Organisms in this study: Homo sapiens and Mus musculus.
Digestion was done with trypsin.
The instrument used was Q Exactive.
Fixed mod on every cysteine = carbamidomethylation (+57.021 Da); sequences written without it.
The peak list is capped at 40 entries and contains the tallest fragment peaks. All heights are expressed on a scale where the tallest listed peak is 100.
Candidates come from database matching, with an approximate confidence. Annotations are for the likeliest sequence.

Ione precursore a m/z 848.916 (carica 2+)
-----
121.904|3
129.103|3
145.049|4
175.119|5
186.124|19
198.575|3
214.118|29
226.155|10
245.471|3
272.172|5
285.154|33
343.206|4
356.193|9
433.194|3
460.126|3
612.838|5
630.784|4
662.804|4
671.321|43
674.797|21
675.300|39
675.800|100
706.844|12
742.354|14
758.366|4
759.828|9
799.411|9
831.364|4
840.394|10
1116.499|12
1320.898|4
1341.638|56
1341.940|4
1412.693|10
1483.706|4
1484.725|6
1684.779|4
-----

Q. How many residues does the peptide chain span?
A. It has 16 residues.

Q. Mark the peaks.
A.
y1: 175.119
a2: 186.124
b2: 214.118
int(PK): 226.155
y2: 272.172
b3: 285.154
y3: 343.206
b4: 356.193
y12-NH3++: 662.804
y12++: 671.321
y13++: 706.844
y14++: 742.354
y7: 758.366
p-NH3++: 840.394
y10: 1116.499
y12: 1341.638
y13: 1412.693
y14: 1483.706

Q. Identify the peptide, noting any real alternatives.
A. NVAAPKDNEESQAAPR
Posterior probability: 0.99
Could also be: none

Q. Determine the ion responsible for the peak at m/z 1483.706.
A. The peak at m/z 1483.706 comes from y14, that is, the last 14 residues (AAPKDNEESQAAPR), charge 1+.